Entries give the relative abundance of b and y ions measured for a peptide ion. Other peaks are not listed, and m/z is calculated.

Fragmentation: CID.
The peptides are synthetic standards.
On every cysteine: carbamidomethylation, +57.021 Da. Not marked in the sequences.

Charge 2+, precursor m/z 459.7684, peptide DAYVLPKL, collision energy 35
569.402;100(y5)  470.334;86(y4)  357.250;62(y3)  350.135;62(b3)  366.736;57(y6 2+)
449.203;56(b4)  732.465;54(y6)  562.287;39(b5)  187.071;18(b2)  787.435;8(b7)
394.221;8(b7 2+)  260.197;7(y2)  659.340;3(b6)  402.255;2(y7 2+)  132.102;1(y1)
803.503;1(y7)  285.205;1(y5 2+)

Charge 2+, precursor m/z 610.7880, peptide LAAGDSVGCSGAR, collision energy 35
518.727;100(y11 2+)  793.362;47(y8)  965.411;33(y10)  607.262;33(y6)  706.330;32(y7)
1036.448;31(y11)  428.214;23(b5)  390.210;20(y4)  908.389;18(y9)  550.240;18(y5)
554.246;18(y12 2+)  515.246;11(b6)  303.178;8(y3)  256.166;7(b3)  831.367;7(b9)
1046.457;6(b12)  671.336;6(b8)  313.187;5(b4)  185.128;5(b2)  483.209;4(y10 2+)
918.399;4(b10)  175.119;3(y1)  1107.485;2(y12)  454.698;2(y9 2+)  246.156;2(y2)
975.420;1(b11)  304.134;1(y6 2+)  397.185;1(y8 2+)

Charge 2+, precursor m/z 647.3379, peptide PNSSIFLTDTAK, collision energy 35
795.425;100(y7)  1082.573;56(y10)  535.272;29(y5)  908.509;25(y8)  498.274;22(y9 2+)
995.541;21(y9)  299.135;18(b3)  212.103;16(b2)  1196.616;15(y11)  499.251;12(b5)
434.225;12(y4)  319.198;12(y3)  975.478;10(b9)  386.167;6(b4)  759.404;4(b7)
1147.563;3(b11)  860.451;3(b8)  218.150;2(y2)  598.812;2(y11 2+)  541.790;1(y10 2+)
1076.526;1(b10)